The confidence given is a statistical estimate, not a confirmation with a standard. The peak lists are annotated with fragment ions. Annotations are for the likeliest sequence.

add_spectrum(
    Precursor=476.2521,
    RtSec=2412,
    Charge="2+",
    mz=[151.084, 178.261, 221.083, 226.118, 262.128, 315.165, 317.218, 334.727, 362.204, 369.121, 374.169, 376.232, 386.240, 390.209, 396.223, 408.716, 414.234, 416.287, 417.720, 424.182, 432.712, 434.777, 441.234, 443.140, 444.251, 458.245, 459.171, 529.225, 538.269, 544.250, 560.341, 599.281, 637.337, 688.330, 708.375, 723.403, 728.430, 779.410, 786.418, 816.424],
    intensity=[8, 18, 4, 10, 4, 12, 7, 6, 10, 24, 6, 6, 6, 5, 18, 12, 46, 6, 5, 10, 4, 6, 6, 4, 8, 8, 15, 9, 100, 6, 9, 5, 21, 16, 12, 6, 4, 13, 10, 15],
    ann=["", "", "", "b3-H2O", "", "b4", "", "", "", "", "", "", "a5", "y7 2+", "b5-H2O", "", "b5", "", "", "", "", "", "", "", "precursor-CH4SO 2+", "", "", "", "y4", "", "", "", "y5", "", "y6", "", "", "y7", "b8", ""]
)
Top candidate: ATAAVPKM[Oxidation]F - 99%
Mods: oxidation on M8
Molecular formula: C43H70N10O12S
Theoretical neutral mass: 950.4895 Da
Mass error: +0.1 ppm
Intensity explained: 52%
Bonds covered: 5 of 8
Protein: Kinesin-like protein KIF26A (KIF26A, Q9ULI4)
Protein positions: 422-430
Organism: Homo sapiens
Observed mass: 950.490 Da
Stretches of unproven order: A1-T2, P6-M8
Probably co-isolated: EVYGSVAKV, charge 2, m/z 476.26; its peaks: y3 317.218, y4 416.287, y6 560.341, y7 723.403

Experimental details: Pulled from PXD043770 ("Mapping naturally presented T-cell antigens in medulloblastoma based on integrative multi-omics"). The sample comes from Homo sapiens. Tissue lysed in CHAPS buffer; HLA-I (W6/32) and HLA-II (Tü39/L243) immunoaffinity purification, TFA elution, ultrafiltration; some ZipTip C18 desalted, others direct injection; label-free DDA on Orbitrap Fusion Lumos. Experimental condition: material: brain tumor tissue; clinical group: medulloblastoma; extract: HLA class I immunoprecipitation (W6/32). Sample preparation did not include digestion with a protease. Instrument: Orbitrap Fusion Lumos; fragmentation: CID.